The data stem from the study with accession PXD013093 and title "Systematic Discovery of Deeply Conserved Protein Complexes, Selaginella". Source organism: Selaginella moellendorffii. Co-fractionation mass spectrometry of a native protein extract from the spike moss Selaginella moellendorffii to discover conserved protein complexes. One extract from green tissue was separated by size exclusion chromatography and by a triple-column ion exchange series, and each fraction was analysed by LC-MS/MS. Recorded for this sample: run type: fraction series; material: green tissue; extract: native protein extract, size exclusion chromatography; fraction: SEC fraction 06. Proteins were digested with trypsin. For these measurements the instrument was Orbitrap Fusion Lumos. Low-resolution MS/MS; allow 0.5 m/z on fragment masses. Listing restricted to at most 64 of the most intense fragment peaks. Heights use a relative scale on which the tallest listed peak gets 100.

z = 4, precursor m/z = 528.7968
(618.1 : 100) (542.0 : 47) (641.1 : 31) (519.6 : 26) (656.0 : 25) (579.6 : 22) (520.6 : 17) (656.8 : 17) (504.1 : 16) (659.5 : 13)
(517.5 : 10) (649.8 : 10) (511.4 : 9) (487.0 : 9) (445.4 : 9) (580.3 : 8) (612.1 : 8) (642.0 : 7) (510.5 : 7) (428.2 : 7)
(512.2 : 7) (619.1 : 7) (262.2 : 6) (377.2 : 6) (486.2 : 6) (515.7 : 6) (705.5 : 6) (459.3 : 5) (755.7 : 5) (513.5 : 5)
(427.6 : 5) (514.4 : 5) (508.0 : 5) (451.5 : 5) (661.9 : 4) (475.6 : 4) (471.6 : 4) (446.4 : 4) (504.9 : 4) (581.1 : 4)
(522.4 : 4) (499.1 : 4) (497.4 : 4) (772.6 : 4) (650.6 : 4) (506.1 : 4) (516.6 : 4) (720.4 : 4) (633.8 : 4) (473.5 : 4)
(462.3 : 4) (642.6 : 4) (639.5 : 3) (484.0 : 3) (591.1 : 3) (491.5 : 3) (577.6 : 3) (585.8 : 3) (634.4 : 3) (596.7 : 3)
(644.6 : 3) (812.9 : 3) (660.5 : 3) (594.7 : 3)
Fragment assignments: 262.2 (b2), 377.2 (b3), 459.3 (y3), 504.1 (y14(3+)), 542.0 (y15(3+)), 579.6 (y16(3+)), 618.1 (y17(3+)), 641.1 (y12(2+)), 656.0 (y18(3+)), 659.5 (y5), 660.5 (y5 iso1), 772.6 (y6)
Top candidate: FNDIITKPLVAGALEAFHR
Chance of being right: 0.98
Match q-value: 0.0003